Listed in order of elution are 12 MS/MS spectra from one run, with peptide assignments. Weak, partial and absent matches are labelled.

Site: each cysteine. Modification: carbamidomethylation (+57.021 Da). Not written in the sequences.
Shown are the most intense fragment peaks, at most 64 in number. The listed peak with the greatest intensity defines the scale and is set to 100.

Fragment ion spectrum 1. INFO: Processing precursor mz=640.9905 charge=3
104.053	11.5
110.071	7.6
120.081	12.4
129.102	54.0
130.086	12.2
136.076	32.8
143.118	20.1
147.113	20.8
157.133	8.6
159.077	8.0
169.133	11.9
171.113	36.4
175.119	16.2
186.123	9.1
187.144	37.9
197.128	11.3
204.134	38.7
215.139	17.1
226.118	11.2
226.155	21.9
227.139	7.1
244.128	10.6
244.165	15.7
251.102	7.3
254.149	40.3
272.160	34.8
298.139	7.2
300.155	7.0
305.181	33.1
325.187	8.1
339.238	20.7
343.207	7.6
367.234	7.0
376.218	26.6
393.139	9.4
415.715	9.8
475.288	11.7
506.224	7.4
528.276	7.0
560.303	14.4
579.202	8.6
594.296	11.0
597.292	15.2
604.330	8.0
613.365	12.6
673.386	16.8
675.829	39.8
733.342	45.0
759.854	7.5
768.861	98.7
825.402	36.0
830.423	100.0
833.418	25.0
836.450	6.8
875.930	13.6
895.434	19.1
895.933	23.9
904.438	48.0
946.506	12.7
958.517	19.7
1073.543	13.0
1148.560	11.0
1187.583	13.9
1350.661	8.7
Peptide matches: unidentified

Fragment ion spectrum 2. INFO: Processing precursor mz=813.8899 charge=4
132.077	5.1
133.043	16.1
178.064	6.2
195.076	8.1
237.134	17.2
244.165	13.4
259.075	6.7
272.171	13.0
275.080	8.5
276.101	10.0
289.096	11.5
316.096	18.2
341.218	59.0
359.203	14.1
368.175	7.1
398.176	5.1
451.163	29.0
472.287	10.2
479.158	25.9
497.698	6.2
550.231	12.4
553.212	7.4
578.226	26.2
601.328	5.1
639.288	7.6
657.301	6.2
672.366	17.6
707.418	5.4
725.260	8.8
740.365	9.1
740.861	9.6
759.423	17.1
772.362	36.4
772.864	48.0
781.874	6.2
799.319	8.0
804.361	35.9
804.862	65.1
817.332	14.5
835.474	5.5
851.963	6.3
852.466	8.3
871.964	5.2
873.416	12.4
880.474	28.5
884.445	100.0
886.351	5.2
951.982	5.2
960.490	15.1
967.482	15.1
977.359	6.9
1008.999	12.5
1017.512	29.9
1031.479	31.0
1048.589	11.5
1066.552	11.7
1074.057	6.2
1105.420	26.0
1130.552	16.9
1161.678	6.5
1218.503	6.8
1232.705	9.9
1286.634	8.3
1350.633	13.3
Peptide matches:
#1 VHMTTSCCQINCGGQGDIAIN[+0.9840]VQHVKPPK with an M+2 precursor (25%)
#2 VHMTTSCCQINCGGQGDIAINVQHVKPPK with an M+3 precursor (25%)
#3 VHMTTSCCQIN[+0.9840]CGGQGDIAINVQHVKPPK with an M+2 precursor (20%)
#4 VHMTTSCCQINCGGQGDIAINVQ[+0.9840]HVKPPK with an M+2 precursor (10%)
#5 other (20%)
The 1 Da shift has two readings: isotope or deamidation.
Fragment ions, taking the likeliest candidate:
mz,ion
341.218,y3
1105.420,b9
237.134,b2
133.043,immonium C(cam)
817.332,b7
244.165,y2
799.319,b7-H2O
639.288,b6-H2O
553.212,b9 2+
368.175,b3
977.359,b8
1218.503,b10
657.301,b6

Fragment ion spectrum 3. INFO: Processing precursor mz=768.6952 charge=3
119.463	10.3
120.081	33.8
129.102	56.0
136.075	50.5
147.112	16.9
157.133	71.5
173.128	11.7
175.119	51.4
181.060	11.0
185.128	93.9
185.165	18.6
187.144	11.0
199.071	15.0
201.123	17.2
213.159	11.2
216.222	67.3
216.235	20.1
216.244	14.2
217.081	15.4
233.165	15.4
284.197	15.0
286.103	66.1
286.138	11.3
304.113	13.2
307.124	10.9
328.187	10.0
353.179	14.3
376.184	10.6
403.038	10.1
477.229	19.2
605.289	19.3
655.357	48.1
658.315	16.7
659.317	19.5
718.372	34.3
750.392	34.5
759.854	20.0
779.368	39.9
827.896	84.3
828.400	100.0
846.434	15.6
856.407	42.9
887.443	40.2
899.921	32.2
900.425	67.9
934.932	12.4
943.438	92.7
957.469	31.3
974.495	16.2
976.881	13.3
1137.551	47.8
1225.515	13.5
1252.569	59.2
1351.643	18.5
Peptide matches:
#1 ESSISSGPPYCHLHAGGNLYR with an M+2 precursor (99%)
Modified residues: only the fixed ones
Fragment ions:
mz,ion
828.400,y14 2+ M+1
943.438,y17 2+
827.896,y14 2+
900.425,y16 2+ M+1
286.103,b3-H2O
175.119,y1
136.075,immonium Y
856.407,y15 2+
887.443,y8
779.368,y13 2+
750.392,y7
899.921,y16 2+
217.081,b2
199.071,b2-H2O
304.113,b3
934.932,y17-NH3 2+

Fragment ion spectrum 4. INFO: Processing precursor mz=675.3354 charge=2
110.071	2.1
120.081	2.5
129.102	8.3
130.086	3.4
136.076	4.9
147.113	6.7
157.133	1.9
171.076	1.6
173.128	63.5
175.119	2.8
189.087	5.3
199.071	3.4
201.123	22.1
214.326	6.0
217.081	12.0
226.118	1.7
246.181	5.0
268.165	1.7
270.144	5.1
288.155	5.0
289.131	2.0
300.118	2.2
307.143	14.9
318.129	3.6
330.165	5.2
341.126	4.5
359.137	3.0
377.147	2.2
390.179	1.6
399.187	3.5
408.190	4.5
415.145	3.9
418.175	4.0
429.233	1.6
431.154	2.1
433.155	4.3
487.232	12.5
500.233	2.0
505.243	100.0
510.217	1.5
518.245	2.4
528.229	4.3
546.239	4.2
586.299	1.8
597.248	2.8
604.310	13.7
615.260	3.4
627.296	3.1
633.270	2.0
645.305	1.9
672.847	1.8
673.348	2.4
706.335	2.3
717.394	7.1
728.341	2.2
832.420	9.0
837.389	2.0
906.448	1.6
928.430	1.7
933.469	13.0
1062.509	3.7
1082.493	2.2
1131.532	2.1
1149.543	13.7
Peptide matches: unassigned

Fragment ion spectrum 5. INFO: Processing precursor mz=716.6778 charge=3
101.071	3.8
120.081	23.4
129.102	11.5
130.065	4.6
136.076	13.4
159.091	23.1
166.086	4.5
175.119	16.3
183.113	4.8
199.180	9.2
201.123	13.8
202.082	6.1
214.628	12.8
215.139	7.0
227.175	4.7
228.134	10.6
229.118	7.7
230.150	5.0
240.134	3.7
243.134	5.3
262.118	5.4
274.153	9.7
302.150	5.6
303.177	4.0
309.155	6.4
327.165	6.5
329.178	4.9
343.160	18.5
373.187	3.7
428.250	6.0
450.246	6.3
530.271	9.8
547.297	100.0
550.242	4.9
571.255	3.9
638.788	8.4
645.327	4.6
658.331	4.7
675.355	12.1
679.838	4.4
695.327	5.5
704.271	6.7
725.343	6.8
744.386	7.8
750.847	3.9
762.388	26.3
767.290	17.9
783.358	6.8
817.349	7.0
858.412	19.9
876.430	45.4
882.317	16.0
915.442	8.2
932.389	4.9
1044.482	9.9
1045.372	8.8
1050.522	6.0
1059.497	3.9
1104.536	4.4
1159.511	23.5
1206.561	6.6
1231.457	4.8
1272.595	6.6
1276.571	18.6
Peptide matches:
#1 GGLDLTKDDEN[+0.9840]INSQPFQR (99%)
Modified residues: deamidation on N11
Fragment ions:
mz,ion
547.297,y4
876.430,y7
762.388,y6
1159.511,b11
120.081,immonium F
343.160,b4
175.119,y1
201.123,int. LD-CO
675.355,y5
228.134,b3
1044.482,b10
530.271,y4-NH3
274.153,y4 2+
915.442,b9
229.118,int. LD
215.139,int. LT
1272.595,b12
450.246,y3
202.082,int. NS
230.150,int. TK
658.331,y5-NH3
1104.536,y9
303.177,y2
571.255,b11-H2O 2+
101.071,immonium Q
373.187,y6-NH3 2+

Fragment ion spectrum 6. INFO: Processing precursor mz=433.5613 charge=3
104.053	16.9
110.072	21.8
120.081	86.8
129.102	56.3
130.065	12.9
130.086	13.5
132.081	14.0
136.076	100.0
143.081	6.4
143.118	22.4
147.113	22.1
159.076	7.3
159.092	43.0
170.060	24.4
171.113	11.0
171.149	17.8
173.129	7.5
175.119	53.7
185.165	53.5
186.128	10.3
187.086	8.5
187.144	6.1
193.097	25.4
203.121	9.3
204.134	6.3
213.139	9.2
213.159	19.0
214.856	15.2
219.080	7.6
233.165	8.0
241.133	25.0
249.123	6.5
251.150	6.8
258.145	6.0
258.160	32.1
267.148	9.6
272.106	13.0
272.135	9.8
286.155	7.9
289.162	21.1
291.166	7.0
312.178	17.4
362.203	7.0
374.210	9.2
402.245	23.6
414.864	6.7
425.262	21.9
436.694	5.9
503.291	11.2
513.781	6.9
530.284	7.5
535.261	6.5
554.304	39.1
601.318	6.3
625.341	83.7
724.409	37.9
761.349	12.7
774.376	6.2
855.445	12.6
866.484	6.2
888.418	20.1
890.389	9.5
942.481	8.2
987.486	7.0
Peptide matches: no confident match

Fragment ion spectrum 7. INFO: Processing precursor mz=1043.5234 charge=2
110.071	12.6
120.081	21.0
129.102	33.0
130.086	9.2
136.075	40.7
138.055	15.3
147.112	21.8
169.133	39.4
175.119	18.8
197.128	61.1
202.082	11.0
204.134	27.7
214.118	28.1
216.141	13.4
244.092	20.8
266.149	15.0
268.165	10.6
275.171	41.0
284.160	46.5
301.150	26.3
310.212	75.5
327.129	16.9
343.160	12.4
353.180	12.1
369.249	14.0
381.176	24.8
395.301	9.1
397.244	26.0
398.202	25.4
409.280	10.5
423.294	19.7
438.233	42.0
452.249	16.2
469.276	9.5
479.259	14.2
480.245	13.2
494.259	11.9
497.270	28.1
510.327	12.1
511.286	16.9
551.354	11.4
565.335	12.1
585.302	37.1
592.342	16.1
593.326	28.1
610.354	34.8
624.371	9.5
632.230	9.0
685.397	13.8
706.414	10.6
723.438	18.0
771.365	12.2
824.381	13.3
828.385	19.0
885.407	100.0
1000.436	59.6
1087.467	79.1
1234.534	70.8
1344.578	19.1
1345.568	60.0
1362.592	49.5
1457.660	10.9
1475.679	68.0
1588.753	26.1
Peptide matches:
#1 VNSPVIIQFSN[+0.9840]GGGEFYAGK with an M+1 precursor (90%)
Modified residues: deamidation on N11
Fragment ions:
mz,ion
885.407,y9
1087.467,y11
310.212,int. PVI
1234.534,y12
1475.679,y14
197.128,int. PV
1345.568,y13-NH3
1000.436,y10
1362.592,y13
284.160,int. SPV
438.233,y4
275.171,y3
136.075,immonium Y
169.133,int. PV-CO
585.302,y5
610.354,b6
129.102,y1-H2O
593.326,b6-NH3
497.270,b5
214.118,b2
204.134,y2
301.150,b3
1588.753,y15
397.244,int. SPVI
398.202,b4
381.176,b4-NH3
147.112,y1
120.081,immonium F
244.092,int. GGE
423.294,int. PVII
1344.578,y13-H2O
828.385,y8
723.438,b7
592.342,b6-H2O
266.149,int. SPV-H2O
479.259,b5-H2O
480.245,b5-NH3
771.365,y7
551.354,int. PVIIQ
202.082,int. NS
1457.660,y14-H2O
706.414,b7-NH3
469.276,a5
130.086,y1-NH3

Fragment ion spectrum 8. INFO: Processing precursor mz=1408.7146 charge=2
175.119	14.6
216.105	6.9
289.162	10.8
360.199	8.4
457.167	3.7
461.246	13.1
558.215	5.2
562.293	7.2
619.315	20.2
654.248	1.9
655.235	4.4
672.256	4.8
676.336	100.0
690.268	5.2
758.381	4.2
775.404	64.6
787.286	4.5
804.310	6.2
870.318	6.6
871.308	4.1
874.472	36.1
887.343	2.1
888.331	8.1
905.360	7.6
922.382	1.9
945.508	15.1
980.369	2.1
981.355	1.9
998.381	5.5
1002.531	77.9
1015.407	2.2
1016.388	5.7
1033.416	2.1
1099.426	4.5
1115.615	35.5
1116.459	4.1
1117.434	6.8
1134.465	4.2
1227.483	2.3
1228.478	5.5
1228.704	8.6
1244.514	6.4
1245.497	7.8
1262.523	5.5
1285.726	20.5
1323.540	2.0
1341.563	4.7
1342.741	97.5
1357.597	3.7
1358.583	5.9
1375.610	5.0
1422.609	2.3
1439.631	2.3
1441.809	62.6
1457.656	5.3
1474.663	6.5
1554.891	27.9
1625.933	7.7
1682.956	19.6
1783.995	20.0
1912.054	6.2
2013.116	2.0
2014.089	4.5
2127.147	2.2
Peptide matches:
#1 NADGTTNN[+0.9840]TQTAAVIGGLLGAVVGGTTANR with an M+1 precursor (40%)
#2 NADGTTN[+0.9840]NTQTAAVIGGLLGAVVGGTTANR with an M+1 precursor (35%)
#3 NADGTTNNTQ[+0.9840]TAAVIGGLLGAVVGGTTANR with an M+1 precursor (10%)
#4 N[+0.9840]ADGTTNNTQTAAVIGGLLGAVVGGTTANR with an M+1 precursor (5%)
Fragment ions, taking the likeliest candidate:
mz,ion
676.336,y7
1342.741,y15
1002.531,y11
775.404,y8
874.472,y9
1115.615,y12
1554.891,y17
1285.726,y14
619.315,y6
945.508,y10
175.119,y1
461.246,y4
289.162,y2
1228.704,y13
360.199,y3
1625.933,y18
562.293,y5
758.381,y8-NH3

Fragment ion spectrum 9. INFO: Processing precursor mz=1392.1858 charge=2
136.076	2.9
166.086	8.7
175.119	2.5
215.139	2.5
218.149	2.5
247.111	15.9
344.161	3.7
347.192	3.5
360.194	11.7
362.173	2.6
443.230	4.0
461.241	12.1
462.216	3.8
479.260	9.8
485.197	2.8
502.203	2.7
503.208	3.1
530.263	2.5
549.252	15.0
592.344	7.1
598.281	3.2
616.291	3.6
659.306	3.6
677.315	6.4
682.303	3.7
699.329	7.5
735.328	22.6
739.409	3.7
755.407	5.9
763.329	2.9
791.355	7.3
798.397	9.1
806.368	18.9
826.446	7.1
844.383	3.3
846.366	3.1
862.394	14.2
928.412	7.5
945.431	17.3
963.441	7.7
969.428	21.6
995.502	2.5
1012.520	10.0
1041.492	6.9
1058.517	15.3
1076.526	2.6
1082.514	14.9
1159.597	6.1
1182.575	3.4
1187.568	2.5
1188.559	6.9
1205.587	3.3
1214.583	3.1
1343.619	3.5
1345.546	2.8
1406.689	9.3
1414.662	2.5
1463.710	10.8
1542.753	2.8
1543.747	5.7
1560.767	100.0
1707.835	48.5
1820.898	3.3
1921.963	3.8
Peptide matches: no peptide assigned

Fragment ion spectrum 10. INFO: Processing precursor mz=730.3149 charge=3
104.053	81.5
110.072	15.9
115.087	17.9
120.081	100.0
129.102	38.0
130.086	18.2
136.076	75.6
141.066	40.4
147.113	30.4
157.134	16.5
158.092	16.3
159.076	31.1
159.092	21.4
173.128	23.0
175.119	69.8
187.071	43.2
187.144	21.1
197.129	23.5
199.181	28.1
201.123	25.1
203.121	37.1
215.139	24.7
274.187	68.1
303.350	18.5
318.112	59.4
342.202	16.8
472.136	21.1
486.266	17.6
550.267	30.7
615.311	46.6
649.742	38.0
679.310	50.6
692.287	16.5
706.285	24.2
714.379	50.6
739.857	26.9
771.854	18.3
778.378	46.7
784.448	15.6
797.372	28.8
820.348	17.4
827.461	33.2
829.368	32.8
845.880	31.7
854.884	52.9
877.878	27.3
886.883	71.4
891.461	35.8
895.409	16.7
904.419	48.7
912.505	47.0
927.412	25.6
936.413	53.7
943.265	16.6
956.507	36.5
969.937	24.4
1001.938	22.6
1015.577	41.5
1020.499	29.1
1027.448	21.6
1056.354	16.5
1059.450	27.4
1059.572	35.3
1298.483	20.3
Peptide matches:
#1 ADMVDDEELLELVEM[+15.9949]EVR and a calcium ion in place of two protons (+37.947 Da), position not fixed by the fragments (90%)
Fragment ions:
mz,ion
104.053,immonium M
886.883,y14 2+
175.119,y1
274.187,y2
318.112,b3
936.413,y15 2+
854.884,y14-CH4SO 2+
679.310,y5
714.379,y6-CH4SO
904.419,y15-CH4SO 2+
778.378,y6
615.311,y5-CH4SO
187.071,b2
956.507,y8-CH4SO
891.461,y7
827.461,y7-CH4SO
829.368,y13 2+
159.076,a2
550.267,y4
1020.499,y8
797.372,y13-CH4SO 2+
1059.450,y17 2+
877.878,y14-H2O 2+
739.857,y12-CH4SO 2+
927.412,y15-H2O 2+
969.937,y16-CH4SO 2+
1001.938,y16 2+
1027.448,y17-CH4SO 2+
1298.483,b11
771.854,y12 2+
486.266,y4-CH4SO
342.202,int. ELV
943.265,b8
1056.354,b9
158.092,y1-NH3

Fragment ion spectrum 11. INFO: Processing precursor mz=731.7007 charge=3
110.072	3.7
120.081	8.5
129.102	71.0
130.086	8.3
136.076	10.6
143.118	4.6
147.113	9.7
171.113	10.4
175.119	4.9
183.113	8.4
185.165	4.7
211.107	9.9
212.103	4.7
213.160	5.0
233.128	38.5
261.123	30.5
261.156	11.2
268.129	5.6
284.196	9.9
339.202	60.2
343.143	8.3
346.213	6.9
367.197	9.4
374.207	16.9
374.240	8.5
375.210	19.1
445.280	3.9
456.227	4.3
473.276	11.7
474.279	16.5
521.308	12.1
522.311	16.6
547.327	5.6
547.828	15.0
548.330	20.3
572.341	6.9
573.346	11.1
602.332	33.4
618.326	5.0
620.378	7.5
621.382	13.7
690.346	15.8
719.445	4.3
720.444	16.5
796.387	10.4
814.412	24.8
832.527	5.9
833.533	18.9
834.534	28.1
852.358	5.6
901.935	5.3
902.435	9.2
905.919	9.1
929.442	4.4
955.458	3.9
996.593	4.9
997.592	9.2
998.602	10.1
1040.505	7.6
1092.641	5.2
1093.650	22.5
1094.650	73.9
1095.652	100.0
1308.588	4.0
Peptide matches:
#1 IGLVNFLEGIGIDPDPNMIK with a calcium ion in place of two protons (+37.947 Da) (unlocalised) (40%)
#2 other (60%)
Fragment ions:
mz,ion
129.102,y1-H2O
602.332,y5
814.412,y7
374.207,y3-NH3
171.113,b2
284.196,b3
147.113,y1
905.919,y16 2+
120.081,immonium F
130.086,y1-NH3
1040.505,y19 2+
143.118,a2
929.442,y8
955.458,y17 2+

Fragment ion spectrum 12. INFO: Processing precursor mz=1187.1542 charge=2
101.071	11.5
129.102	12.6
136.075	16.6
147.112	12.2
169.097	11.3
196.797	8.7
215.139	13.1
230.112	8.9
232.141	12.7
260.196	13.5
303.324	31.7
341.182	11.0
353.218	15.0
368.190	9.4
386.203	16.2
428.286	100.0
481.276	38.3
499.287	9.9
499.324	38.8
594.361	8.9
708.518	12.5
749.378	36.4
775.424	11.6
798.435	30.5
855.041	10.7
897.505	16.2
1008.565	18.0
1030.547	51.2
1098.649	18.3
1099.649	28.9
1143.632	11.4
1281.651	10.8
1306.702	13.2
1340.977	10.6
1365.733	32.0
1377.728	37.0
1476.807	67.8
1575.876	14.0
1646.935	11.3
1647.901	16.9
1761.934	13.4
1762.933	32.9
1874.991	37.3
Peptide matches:
#1 GVQTLLDAVVAYLPSPVEAPAIK plus a sodium ion in place of a proton (+21.982 Da), site not determined (90%)
Fragment ions:
mz,ion
428.286,y4
1476.807,y14
1030.547,y10
499.324,y5
481.276,b5-H2O
1874.991,b18
1377.728,y13
798.435,b8
136.075,immonium Y
386.203,b4
897.505,b9
353.218,int. APAI
1575.876,y15
260.196,y2
1761.934,y17
1306.702,y12
215.139,int. TL
129.102,a2
147.112,y1
101.071,immonium Q
1143.632,y11
169.097,int. AP
499.287,b5
368.190,b4-H2O
594.361,b6-H2O
230.112,int. QT

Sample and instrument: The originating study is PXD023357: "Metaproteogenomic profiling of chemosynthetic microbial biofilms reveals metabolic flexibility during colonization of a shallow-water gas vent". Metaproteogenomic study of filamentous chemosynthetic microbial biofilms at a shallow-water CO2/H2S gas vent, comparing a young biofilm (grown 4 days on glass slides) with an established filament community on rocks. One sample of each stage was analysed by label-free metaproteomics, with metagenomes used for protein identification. Proteins were subjected to digestion with trypsin.